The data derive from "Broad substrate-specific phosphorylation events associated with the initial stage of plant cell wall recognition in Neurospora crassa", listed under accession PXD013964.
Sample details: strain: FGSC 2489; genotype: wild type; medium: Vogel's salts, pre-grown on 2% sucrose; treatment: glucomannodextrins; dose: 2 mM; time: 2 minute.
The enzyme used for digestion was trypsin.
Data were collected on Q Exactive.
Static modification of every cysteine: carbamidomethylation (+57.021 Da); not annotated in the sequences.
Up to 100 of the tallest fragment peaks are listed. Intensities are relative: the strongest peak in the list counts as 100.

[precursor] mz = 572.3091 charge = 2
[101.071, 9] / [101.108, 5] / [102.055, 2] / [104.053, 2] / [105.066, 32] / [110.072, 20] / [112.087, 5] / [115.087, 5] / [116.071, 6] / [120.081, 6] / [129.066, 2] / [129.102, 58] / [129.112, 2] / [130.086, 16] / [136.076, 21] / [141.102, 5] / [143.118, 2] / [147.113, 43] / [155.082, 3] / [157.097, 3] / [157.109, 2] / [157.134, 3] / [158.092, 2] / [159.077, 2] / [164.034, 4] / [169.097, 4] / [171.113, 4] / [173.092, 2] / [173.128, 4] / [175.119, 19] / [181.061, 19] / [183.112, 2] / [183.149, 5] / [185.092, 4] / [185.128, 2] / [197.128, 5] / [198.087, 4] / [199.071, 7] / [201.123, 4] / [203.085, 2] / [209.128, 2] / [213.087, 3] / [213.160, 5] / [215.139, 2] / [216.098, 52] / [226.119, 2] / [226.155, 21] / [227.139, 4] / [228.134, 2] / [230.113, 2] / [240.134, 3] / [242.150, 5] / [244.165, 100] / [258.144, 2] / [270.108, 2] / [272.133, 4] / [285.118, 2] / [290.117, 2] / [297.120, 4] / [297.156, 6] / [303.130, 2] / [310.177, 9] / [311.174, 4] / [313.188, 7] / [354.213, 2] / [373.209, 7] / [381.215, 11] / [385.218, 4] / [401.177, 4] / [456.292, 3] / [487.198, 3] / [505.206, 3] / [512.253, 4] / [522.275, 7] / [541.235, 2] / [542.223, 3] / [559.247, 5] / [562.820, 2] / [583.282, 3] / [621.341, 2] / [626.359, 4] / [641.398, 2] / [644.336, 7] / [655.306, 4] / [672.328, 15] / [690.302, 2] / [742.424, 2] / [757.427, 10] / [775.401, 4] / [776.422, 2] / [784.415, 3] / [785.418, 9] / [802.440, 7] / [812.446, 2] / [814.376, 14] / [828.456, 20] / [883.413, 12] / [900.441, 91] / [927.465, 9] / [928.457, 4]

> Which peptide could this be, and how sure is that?
RDEASLIDPK - highly likely, 90%

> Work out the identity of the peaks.
y1 +K (147.113), y2 +P (244.165), b2 +RD (272.133), b3 +E (401.177), b5 +AS (559.247), b6 +L (672.328), b7 +I (785.418), b8 +D (900.441), y1-18 (129.102), y1-17 (130.086), y2-18 (226.155), y2-17 (227.139), b5-18 (541.235), b5-17 (542.223), b6-17 (655.306), b8-17 (883.413), a1 (129.112), a6 (644.336), Imm-K (101.108), Imm-E (102.055), Imm-R-17 (112.087)